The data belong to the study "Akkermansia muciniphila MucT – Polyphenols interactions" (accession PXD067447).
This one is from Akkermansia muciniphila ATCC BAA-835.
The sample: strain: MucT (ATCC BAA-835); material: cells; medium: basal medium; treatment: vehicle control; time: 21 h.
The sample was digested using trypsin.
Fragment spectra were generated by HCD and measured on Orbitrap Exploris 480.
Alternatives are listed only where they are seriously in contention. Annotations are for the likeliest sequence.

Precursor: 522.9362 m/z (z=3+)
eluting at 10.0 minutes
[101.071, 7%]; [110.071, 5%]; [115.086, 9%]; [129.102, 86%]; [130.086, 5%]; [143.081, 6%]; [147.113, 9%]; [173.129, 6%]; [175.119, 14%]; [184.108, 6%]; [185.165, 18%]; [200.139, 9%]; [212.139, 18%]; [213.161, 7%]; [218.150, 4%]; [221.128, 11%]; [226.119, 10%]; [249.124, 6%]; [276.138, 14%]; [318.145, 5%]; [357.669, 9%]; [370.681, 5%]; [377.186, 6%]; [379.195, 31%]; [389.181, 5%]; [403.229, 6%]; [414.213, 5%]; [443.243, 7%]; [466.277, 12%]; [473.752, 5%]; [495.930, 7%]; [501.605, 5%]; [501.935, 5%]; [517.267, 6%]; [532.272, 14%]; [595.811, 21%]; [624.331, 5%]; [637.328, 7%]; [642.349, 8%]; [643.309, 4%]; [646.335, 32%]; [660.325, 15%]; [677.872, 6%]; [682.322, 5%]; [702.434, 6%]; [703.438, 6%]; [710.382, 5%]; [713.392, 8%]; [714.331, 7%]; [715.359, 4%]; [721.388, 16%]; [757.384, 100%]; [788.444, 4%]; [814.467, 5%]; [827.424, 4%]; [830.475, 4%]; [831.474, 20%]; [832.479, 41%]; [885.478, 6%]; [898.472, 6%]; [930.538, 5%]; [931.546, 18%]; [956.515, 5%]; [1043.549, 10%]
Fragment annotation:
imm. Q	101.071
y_1	175.119
internal AK	200.139
b_2-CH4SO	212.139
internal TF-CO	221.128
internal PQ	226.119
internal TF	249.124
b_2	276.138
y_6-NH3++	370.681
b_3	377.186
y_6++	379.195
y_3	403.229
y_7++	443.243
parent-CH4SO+++	501.605
parent-CH4SO+++ M+1	501.935
y_4	532.272
y_10++	595.811
y_11-H2O++	637.328
y_5-NH3	643.309
y_11++	646.335
y_5	660.325
b_6	682.322
y_12++	710.382
y_6	757.384
y_7	885.478
y_8	956.515
y_9	1043.549
Top candidate: M(ox)KTFSAKPQEVER (confidence 99%)
Modified residues: oxidation on M1
Formula: C67H111N19O22S
Monoisotopic mass: 1565.7872 Da
Mass error: -0.3 ppm
Explained intensity: 49%
Bonds covered: 11 of 12
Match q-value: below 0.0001
Species: Akkermansia muciniphila